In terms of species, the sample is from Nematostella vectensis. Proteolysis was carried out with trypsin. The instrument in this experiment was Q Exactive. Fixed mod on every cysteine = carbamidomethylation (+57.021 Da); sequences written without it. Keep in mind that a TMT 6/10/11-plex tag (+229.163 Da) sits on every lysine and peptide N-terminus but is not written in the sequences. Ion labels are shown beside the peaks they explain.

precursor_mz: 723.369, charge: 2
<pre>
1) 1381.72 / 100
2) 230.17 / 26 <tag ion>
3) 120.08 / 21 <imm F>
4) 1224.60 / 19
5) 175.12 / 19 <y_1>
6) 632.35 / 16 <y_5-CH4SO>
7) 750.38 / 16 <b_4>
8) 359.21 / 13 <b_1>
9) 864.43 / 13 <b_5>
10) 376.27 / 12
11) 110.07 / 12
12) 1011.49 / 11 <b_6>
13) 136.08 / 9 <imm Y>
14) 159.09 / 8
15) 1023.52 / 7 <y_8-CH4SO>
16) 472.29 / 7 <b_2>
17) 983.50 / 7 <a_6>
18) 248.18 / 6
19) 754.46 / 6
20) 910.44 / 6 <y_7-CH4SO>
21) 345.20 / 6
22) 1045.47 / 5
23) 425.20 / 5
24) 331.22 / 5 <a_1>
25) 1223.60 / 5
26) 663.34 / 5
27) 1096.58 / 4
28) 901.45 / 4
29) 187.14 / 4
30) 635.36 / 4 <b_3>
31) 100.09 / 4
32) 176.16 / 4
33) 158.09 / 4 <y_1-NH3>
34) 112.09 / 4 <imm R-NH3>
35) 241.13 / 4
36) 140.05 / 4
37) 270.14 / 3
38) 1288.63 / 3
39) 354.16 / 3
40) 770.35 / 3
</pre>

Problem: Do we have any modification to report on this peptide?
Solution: Yes, oxidation on M8.

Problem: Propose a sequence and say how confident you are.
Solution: EIYDNFIM(ox)R [near certain, 99%]

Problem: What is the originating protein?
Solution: G protein-coupled receptor kinase (NEMVEDRAFT_v1g246204, A7SMJ7), residues 107 to 115.

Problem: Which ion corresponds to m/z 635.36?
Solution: m/z 635.36 = b_3; the first 3 residues (EIY), charge 1+.

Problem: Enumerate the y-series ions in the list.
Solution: y1.

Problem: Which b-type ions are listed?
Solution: b1, b2, b3, b4, b5 and b6.